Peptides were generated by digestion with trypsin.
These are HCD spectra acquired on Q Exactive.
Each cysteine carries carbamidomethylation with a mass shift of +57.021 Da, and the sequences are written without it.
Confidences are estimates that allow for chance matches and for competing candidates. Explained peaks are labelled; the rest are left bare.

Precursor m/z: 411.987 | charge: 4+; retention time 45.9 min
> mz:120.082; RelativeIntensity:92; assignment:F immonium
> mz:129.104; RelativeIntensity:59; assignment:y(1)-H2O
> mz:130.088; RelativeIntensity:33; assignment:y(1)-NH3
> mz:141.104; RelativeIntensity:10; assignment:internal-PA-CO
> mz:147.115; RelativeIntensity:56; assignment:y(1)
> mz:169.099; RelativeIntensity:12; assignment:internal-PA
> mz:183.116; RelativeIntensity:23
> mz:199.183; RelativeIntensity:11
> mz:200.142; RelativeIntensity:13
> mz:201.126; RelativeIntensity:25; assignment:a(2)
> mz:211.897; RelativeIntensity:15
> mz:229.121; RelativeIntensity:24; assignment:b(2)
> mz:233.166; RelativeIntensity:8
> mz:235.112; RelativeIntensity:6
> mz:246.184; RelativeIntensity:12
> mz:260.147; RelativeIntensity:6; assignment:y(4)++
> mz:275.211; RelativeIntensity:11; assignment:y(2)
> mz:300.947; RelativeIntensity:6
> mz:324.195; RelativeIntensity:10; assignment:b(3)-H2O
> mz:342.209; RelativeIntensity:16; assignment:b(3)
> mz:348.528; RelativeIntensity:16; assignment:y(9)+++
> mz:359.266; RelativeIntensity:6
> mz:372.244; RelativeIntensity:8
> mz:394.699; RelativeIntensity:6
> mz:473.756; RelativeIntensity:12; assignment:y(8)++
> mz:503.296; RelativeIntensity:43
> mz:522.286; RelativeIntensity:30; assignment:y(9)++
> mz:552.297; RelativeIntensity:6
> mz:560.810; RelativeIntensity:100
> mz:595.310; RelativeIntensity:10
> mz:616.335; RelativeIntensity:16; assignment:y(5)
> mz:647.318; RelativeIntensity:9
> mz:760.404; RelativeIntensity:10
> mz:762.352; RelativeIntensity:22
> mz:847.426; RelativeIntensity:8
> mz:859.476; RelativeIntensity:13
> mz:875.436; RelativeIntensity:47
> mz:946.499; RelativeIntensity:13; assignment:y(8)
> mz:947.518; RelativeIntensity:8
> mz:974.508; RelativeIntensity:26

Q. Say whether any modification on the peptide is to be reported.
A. No.

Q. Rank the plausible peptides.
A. EVLLFPAMKPEDKK (prob. 99%)

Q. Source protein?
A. Lysine--tRNA ligase (KARS1, Q15046), residues 566 to 579.

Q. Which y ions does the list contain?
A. y1, y2, y4, y5, y8 and y9.